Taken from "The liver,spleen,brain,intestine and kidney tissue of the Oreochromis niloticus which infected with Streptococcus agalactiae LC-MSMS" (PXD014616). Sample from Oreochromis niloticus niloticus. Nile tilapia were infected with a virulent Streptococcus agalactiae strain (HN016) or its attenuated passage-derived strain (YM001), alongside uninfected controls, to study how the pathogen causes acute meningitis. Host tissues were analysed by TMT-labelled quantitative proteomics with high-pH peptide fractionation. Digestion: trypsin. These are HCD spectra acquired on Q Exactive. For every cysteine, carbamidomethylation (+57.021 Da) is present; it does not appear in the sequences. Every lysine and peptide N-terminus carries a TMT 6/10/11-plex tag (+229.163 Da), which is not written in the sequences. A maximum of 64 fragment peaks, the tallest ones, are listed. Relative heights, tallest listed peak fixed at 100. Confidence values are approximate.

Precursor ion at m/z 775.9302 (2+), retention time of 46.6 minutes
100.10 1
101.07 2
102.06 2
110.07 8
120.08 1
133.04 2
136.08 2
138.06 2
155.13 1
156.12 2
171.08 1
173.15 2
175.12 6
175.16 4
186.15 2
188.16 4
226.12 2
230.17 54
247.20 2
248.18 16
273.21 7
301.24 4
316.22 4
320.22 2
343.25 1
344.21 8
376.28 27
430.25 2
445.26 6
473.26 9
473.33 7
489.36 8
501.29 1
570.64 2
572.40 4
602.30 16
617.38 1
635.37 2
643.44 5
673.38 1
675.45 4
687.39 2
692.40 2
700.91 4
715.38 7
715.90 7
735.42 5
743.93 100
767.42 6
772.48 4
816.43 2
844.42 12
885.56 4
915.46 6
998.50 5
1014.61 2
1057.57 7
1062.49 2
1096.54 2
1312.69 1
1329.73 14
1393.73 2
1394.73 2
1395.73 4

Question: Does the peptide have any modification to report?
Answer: Yes (oxidation on M7).

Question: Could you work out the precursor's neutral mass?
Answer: It is 1549.846 Da, since (m/z − 1.00728) × 2 gives that value.

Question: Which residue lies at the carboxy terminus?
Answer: K, that is, lysine.

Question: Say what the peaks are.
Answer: 102.06 imm E, 230.17 tag ion, 316.22 a(1)+, 344.21 b(1)+, 376.28 y(1)+, 445.26 a(2)+, 473.26 b(2)+, 489.36 y(2)+, 572.40 y(3)-CH4SO+, 602.30 b(3)+, 643.44 y(4)-CH4SO+, 687.39 a(4)+, 715.38 b(4)+, 743.93 prec-CH4SO++, 767.42 prec-NH3++, 772.48 y(5)-CH4SO+, 816.43 a(5)+, 844.42 b(5)+, 885.56 y(6)-CH4SO+, 915.46 b(6)+, 998.50 b(7)-CH4SO+, 1014.61 y(7)-CH4SO+

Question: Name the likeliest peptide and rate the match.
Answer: NEELEAM(ox)IK [very high]

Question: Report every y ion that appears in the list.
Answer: y1 and y2.

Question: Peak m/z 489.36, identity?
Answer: The ion observed at m/z 489.36 is y(2)+. It represents the last 2 residues (IK), charge 1+.

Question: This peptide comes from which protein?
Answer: Myosin light chain 11 (MYL11, A0A669BQ46), residues 89 to 97.

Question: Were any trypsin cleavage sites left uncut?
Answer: Missed cleavages: none.